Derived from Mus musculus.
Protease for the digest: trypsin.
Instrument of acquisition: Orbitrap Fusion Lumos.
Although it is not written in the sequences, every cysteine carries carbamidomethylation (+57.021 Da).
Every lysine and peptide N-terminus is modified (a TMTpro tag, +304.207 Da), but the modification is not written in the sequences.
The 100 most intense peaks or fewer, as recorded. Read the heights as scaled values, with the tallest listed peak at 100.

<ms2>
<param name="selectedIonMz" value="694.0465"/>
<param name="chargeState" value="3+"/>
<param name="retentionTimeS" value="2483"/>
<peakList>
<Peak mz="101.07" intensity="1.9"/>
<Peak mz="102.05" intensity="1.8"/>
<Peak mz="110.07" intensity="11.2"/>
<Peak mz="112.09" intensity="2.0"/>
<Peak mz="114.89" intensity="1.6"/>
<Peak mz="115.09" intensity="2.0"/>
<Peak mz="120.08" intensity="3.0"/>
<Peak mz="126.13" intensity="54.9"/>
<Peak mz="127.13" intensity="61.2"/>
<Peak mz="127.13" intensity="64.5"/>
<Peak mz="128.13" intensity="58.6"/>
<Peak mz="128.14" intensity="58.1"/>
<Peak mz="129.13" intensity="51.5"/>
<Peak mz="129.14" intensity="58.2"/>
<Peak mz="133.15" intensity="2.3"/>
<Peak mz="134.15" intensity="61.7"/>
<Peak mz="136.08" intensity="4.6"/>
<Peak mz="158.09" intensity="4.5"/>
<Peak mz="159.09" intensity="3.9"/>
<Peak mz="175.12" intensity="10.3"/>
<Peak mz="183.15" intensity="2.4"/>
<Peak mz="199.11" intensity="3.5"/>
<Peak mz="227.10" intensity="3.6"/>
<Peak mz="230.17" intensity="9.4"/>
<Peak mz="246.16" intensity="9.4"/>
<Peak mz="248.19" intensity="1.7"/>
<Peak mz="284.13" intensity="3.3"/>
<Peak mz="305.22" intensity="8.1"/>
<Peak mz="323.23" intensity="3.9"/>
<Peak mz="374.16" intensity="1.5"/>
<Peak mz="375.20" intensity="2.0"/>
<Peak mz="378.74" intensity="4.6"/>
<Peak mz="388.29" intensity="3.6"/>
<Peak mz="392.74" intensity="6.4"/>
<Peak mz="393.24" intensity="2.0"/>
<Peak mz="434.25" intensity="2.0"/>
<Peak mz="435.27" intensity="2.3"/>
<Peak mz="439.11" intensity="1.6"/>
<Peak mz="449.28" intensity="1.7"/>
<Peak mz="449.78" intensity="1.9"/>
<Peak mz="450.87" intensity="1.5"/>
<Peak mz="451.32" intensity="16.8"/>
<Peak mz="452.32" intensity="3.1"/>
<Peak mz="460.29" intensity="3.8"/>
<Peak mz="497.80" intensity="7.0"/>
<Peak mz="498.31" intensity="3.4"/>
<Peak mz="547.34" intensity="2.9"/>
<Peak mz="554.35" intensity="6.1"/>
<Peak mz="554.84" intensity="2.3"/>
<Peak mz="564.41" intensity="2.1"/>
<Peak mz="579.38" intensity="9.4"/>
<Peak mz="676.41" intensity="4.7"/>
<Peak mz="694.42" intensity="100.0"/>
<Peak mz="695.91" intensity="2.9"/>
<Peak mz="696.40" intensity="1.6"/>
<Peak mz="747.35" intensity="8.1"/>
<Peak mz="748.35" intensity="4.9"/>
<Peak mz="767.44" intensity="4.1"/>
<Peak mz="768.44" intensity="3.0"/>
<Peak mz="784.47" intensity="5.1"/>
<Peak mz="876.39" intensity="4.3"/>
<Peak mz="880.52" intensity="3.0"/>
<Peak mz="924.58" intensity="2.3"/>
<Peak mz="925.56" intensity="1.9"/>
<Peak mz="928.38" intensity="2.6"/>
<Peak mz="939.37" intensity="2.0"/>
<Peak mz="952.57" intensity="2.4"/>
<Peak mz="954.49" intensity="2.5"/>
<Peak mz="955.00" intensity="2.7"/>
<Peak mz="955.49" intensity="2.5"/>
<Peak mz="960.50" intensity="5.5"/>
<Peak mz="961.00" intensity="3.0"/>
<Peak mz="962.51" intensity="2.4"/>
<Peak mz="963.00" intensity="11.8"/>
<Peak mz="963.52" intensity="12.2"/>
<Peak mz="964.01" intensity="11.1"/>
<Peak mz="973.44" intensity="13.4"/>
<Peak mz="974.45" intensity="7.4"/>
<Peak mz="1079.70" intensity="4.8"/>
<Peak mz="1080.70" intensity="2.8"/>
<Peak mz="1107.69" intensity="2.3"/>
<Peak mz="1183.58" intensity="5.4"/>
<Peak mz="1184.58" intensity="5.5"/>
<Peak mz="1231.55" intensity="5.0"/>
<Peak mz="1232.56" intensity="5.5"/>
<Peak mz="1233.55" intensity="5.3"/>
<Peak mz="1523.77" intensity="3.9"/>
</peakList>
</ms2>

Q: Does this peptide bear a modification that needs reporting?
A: No reportable modification.

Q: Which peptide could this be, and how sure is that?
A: PRPELPLPEGWEEAR, probability 0.99

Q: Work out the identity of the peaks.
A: 102.05: E immonium; 112.09: R-NH3 immonium; 126.13: reporter ion; 127.13: reporter ion; 127.13: reporter ion; 128.13: reporter ion; 128.14: reporter ion; 129.13: reporter ion; 129.14: reporter ion; 133.15: reporter ion; 134.15: reporter ion; 158.09: y(1)-NH3; 159.09: W immonium; 175.12: y(1); 246.16: y(2); 284.13: int(PEG); 305.22: tag ion; 375.20: y(3); 392.74: b(4)++; 393.24: b(4)++ 13C; 449.28: b(5)++; 449.78: b(5)++ 13C; 497.80: b(6)++; 498.31: b(6)++ 13C; 554.35: b(7)++; 554.84: b(7)++ 13C; 695.91: b(10)++; 696.40: b(10)++ 13C; 747.35: y(6); 748.35: y(6) 13C; 767.44: b(4)-NH3; 768.44: b(4)-NH3 13C; 784.47: b(4); 876.39: y(7); 880.52: b(5)-NH3; 973.44: y(8); 974.45: y(8) 13C; 1079.70: a(7); 1080.70: a(7) 13C; 1107.69: b(7); 1183.58: y(10); 1184.58: y(10) 13C

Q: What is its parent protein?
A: Protein KIBRA (Wwc1, Q5SXA9), residues 2 to 16.

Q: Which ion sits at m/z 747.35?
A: m/z 747.35 is labelled y(6), which refers to the last 6 residues (GWEEAR), charge 1+.

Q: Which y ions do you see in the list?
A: y1, y2, y3, y6, y7, y8 and y10.